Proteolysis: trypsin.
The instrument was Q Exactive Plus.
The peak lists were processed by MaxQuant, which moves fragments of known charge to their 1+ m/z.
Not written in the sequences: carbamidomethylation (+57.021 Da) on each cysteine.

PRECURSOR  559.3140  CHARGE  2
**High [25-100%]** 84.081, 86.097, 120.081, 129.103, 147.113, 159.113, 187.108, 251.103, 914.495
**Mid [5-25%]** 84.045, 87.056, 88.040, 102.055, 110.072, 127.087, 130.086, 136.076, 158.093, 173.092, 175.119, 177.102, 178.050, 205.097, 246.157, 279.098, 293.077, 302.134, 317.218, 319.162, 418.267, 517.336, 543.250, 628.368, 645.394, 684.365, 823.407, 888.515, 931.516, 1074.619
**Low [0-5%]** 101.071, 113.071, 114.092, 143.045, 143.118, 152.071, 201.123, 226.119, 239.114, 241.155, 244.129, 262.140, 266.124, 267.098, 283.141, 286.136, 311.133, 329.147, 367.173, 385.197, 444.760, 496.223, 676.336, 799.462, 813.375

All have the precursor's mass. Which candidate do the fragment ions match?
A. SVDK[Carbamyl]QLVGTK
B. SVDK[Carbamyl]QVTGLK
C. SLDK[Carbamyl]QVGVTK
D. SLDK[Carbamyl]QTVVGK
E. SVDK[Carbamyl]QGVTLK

(B)
Compare the matched b and y ions: 6 for A, 8 for B, 2 for C, 3 for D and 6 for E.

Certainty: high, 90%
Peak labels: imm(Q-17) at 84.045; imm(K-17) at 84.081; imm(L/I) at 86.097; imm(D) at 88.040; imm(Q) at 101.071; y1-18 at 129.103; y1-17 at 130.086; y1 at 147.113; a2 at 159.113; b2 at 187.108; internal-VT at 201.123; b3 at 302.134; y3 at 317.218; y4 at 418.267; y5 at 517.336; y6-17 at 628.368; y6 at 645.394; y7-17 at 799.462; y8-17 at 914.495; y8 at 931.516